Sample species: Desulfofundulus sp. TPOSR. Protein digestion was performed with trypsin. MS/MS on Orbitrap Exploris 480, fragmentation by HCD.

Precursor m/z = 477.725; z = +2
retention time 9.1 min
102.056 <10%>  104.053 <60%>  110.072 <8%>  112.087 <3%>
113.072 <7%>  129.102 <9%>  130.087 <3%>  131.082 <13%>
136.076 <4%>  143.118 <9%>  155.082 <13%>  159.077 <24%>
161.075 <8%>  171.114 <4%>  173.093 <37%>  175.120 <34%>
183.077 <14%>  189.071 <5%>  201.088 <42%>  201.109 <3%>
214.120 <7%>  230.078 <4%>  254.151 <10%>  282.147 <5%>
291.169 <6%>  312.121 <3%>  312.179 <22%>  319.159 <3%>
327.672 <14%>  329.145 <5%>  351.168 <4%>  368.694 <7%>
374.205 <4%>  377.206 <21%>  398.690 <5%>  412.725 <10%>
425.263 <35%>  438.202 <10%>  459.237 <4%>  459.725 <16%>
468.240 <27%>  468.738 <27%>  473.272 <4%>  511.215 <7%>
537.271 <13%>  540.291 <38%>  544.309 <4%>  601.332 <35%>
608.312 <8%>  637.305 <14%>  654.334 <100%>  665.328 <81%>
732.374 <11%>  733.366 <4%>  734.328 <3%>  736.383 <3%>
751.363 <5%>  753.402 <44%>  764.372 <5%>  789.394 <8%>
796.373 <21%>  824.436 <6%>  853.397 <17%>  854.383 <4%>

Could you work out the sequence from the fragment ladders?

For the precursor at m/z 477.725 in charge state 2+, the neutral mass is 953.435 Da.

The y series goes from the C-terminus, and its starting value is water plus a proton (19.018):
y ion 291.169: +272.151 = a stretch that the mass alone does not identify
y ion 438.202: +147.033 = M(+15.99)
y ion 537.271: +99.069 = V
y ion 608.312: +71.041 = A
y ion 665.328: +57.016 = G
y ion 796.373: +131.045 = M
y ion 853.397: +57.024 = G
Taking the last y ion from MH+ leaves 101.05 = T

So far the sequence reads TGMGAVM(ox)(272.151 Da), with masses in place of the unread parts.

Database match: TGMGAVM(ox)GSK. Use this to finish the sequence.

GSK accounts for the 272.151 gap (calc. 272.148).
Peptide mass: 953.431 Da (calculated).

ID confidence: confident
Fragment assignments:
104.053,M immonium
129.102,y1-H2O
130.087,y1-NH3
131.082,a2
159.077,b2
291.169,y3
374.205,y4-CH4SO
398.690,y8++
438.202,y4
473.272,y5-CH4SO
537.271,y5
544.309,y6-CH4SO
601.332,y7-CH4SO
608.312,y6
665.328,y7
732.374,y8-CH4SO
789.394,y9-CH4SO
796.373,y8
853.397,y9
Looks chimeric with: EAVNDLHR (2+, m/z 477.24): y1 175.120, b2 201.088, y2 312.179, y3 425.263, y4 540.291, y5 654.334, y6 753.402, y7 824.436